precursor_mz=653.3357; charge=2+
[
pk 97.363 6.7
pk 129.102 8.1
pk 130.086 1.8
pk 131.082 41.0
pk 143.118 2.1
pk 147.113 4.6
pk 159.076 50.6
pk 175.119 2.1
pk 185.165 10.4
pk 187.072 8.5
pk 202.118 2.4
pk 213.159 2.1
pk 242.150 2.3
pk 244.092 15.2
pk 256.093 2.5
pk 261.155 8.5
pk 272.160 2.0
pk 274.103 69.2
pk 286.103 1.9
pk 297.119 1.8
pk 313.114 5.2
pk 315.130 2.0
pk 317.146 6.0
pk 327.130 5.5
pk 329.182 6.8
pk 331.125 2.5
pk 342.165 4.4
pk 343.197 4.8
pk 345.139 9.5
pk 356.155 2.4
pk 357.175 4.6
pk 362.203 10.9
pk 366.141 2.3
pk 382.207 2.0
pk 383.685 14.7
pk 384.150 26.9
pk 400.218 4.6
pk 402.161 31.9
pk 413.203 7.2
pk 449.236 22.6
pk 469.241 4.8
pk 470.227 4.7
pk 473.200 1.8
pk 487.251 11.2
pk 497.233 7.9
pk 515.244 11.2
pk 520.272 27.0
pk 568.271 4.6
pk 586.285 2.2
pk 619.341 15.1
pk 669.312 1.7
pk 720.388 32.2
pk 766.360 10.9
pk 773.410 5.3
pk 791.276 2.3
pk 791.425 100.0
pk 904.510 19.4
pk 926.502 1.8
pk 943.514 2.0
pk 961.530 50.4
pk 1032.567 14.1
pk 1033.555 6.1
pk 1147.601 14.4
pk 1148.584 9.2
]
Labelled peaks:
mz,ion
147.113,y1 +K
261.155,y2 +N
362.203,y3 +T
449.236,y4 +S
520.272,y5 +A
619.341,y6 +V
720.388,y7 +T
791.425,y8 +A
904.510,y9 +I
961.530,y10 +G
1032.567,y11 +A
1147.601,y12 +D
159.076,b2 +SA
274.103,b3 +D
345.139,b4 +A
402.161,b5 +G
515.244,b6 +I
586.285,b7 +A
129.102,y1-H2O
130.086,y1-NH3
773.410,y8-H2O
943.514,y10-H2O
256.093,b3-H2O
327.130,b4-H2O
384.150,b5-H2O
497.233,b6-H2O
568.271,b7-H2O
131.082,a2
317.146,a4
487.251,a6
187.072,AD internal
242.150,AGI internal
244.092,DAG internal
272.160,ATV internal
315.130,ADAG internal
343.197,GIAT internal
357.175,DAGI internal
First choice: SADAGIATVASTNK, 99%
Mods: none; Elemental formula: C53H92N16O22; Calculated mass: 1304.6572 Da; Mass error: -0.3 ppm; Explained intensity: 84%; Bond coverage: 12 of 13; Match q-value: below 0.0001; Taxon: Paracoccus denitrificans; Precursor neutral mass: 1304.657 Da; Order not fixed by the main ion series: S1-A2

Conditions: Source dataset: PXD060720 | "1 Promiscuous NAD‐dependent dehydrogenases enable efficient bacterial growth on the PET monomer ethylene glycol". Biological source: Paracoccus denitrificans SD1. Conditions of this sample: material: cells. Digestion protease: trypsin. Mass spectrometer Orbitrap Exploris 480, fragmentation HCD.